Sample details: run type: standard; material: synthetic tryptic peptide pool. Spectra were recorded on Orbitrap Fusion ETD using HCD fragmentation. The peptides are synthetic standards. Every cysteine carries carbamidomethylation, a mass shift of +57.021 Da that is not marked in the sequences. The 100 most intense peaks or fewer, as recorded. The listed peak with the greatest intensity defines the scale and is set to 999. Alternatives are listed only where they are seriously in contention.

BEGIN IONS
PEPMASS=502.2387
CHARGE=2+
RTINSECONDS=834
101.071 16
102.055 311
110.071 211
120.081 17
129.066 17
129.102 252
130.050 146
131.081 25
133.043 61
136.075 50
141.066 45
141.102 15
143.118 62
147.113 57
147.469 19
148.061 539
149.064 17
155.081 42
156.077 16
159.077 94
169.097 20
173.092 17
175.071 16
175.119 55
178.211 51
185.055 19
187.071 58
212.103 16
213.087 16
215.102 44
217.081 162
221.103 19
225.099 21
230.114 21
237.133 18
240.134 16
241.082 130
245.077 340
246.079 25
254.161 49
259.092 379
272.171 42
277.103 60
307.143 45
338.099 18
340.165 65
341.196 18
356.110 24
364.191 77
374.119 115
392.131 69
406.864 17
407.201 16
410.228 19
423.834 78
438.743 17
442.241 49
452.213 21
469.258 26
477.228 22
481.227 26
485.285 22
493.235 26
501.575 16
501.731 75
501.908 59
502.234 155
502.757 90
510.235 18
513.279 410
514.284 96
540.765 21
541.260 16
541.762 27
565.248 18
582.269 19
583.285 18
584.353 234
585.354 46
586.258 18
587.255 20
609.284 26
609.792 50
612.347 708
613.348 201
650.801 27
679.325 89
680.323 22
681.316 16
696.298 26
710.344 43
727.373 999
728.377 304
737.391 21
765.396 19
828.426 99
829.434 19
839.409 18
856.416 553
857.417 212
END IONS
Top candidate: RPSTAVDEE (99%)
Mods: none; Formula: C40H66N12O18; Calculated mass: 1002.4618 Da; Mass error: +1.0 ppm; Explained intensity: 72%; Cleavages seen: 7 of 8; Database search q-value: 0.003; Termini: one end was not made by the enzyme; Residues the ladder does not order: R1-P2
Interpreted peaks: 102.055 imm(E), 130.050 y1-H2O, 148.061 y1, 149.064 y1 iso1, 155.081 int. TA-H2O, 173.092 int. TA, 215.102 int. VD, 217.081 int. DE-CO, 237.133 b2-NH3, 245.077 int. DE, 246.079 int. DE iso1, 254.161 b2, 259.092 y2-H2O, 277.103 y2, 341.196 b3, 364.191 b7²⁺, 374.119 y3-H2O, 392.131 y3, 442.241 b4, 485.285 a5, 493.235 prec-H2O²⁺, 502.234 prec²⁺, 513.279 b5, 514.284 b5 iso1, 584.353 a6, 585.354 a6 iso1, 612.347 b6, 613.348 b6 iso1, 710.344 b7-NH3, 727.373 b7, 728.377 b7 iso1, 828.426 a8, 829.434 a8 iso1, 856.416 b8, 857.417 b8 iso1